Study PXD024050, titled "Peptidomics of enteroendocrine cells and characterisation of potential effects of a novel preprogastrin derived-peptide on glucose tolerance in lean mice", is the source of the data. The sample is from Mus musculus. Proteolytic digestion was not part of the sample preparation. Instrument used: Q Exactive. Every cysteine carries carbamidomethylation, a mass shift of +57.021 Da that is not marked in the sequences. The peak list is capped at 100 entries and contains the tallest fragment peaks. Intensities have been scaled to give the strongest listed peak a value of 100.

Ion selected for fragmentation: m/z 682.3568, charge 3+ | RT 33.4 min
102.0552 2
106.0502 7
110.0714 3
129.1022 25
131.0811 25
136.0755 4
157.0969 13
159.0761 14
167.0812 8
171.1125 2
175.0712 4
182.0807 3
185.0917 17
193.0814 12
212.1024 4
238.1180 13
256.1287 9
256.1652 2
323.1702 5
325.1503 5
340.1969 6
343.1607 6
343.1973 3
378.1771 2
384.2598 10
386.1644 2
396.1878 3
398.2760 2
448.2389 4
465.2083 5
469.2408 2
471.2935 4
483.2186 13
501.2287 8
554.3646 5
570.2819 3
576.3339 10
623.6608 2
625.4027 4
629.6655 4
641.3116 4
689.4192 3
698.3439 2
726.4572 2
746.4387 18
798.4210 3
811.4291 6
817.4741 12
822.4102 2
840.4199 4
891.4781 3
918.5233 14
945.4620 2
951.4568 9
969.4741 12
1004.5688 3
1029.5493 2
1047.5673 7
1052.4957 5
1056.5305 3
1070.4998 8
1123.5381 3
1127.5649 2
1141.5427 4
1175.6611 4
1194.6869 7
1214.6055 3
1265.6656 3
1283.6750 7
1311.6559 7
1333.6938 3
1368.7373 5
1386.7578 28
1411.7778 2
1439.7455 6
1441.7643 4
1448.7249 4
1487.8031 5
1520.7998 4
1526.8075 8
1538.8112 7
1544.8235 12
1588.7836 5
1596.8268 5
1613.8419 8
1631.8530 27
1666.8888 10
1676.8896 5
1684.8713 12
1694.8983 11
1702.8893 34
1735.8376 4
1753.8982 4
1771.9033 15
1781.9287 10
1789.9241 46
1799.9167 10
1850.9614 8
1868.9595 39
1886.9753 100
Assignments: y20 = 1886.9753, y19 = 1789.9241, y20-H2O = 1868.9595, y18 = 1702.8893, y14 = 1386.7578, y17 = 1631.8530, a2 = 131.0811, int(VG-CO) = 129.1022, y8 = 746.4387, int(PS) = 185.0917, y19-H2O = 1771.9033, b2 = 159.0761, y10 = 918.5233, b6-H2O = 483.2186, int(VG) = 157.0969, b3-H2O = 238.1180, y16 = 1544.8235, y9 = 817.4741, y2 = 193.0814, y18-H2O = 1684.8713, int(KVGV) = 384.2598, y6 = 576.3339, b3 = 256.1287, y17-H2O = 1613.8419, b6 = 501.2287, y16-H2O = 1526.8075, int(PS-H2O) = 167.0812, y11 = 1047.5673, y1 = 106.0502, b4 = 343.1607, int(PNK) = 340.1969, b4-H2O = 325.1503, y15 = 1487.8031, y14-H2O = 1368.7373, y12 = 1175.6611, y20(3+) = 629.6655, b14-H2O(2+) = 641.3116, y2-H2O = 175.0712, b19 = 1753.8982, int(PN) = 212.1024, y5 = 448.2389, y7 = 689.4192, b5-H2O = 396.1878, int(TAGL) = 343.1973, int(GLKV) = 398.2760, immonium E = 102.0552, int(VGV) = 256.1652, int(GL) = 171.1125, int(PNKE) = 469.2408, y11-H2O = 1029.5493
Possible peptides:
#1 SAPSASGTPNKETAGLKVGVSS	99%
Mods: none; Monoisotopic mass: 2044.0437 Da; Precursor mass error: +2.4 ppm; Explained intensity: 73%; Backbone bonds with an ion: 18 of 21; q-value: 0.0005; From protein: Caldesmon 1 (Cald1, E9QA15); Organism: Mus musculus
Another precursor seems to contribute: RVVVGEHNLSQNDGTEQY [z=3] - y1 = 182.0807, b8 = 891.4781, b12 = 1333.6938, b13 = 1448.7249, b16 = 1735.8376